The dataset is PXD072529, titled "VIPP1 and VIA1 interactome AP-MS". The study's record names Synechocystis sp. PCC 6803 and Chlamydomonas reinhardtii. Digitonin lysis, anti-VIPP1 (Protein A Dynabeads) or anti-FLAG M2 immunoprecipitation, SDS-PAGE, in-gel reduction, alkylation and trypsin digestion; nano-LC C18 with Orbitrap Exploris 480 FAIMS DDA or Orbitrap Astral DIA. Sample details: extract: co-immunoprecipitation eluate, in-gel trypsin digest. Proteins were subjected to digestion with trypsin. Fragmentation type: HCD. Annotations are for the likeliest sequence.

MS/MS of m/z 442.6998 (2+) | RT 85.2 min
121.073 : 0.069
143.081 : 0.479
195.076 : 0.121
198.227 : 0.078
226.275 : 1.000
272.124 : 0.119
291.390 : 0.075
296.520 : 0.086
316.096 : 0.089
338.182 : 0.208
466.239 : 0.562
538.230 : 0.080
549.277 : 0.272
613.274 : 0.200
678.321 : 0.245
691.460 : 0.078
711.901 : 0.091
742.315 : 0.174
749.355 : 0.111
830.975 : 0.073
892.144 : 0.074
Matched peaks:
y2 +YR 338.182
y4 +GA 466.239
y5 +M(ox) 613.274
y6 +E 742.315
b2 +AA 143.081
b3 +E 272.124
y5-CH4SO 549.277
y6-CH4SO 678.321
y7-CH4SO 749.355
Proposed peptide: AAEM(ox)GAYR
Confidence: 99%
Elemental formula: C36H57N11O13S
Calculated monoisotopic mass: 883.3858 Da
Matched intensity: 55%
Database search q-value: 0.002
Measured neutral mass: 883.385 Da
Peptide ends: one end was not made by the enzyme